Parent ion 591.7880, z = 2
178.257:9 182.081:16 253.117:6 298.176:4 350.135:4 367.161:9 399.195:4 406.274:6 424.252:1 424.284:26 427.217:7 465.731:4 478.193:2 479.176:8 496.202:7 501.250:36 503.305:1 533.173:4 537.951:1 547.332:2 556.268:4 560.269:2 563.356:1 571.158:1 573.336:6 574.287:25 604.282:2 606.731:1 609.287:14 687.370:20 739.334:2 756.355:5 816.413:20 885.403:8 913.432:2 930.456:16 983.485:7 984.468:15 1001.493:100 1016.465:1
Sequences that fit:
1) SPIEFLENAY: almost certain, 99%
Modifications: none
Monoisotopic mass: 1181.5605 Da
Matched intensity: 73%
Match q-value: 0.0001
Protein's organism: Homo sapiens
Annotation: [(182.081, "y1"), (253.117, "y2"), (367.161, "y3"), (496.202, "y4"), (609.287, "y5"), (756.355, "y6"), (885.403, "y7"), (298.176, "b3"), (427.217, "b4"), (574.287, "b5"), (687.370, "b6"), (816.413, "b7"), (930.456, "b8"), (1001.493, "b9"), (350.135, "y3-17"), (478.193, "y4-18"), (479.176, "y4-17"), (739.334, "y6-17"), (913.432, "b8-17"), (983.485, "b9-18"), (984.468, "b9-17")]

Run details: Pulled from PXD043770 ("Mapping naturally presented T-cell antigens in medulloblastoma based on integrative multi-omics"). The biological source of the sample is Homo sapiens. The sample: material: brain tumor tissue; clinical group: medulloblastoma; extract: HLA class I immunoprecipitation (W6/32). The peptides were measured without protease digestion. Precursors were fragmented using CID; instrument: Orbitrap Fusion Lumos.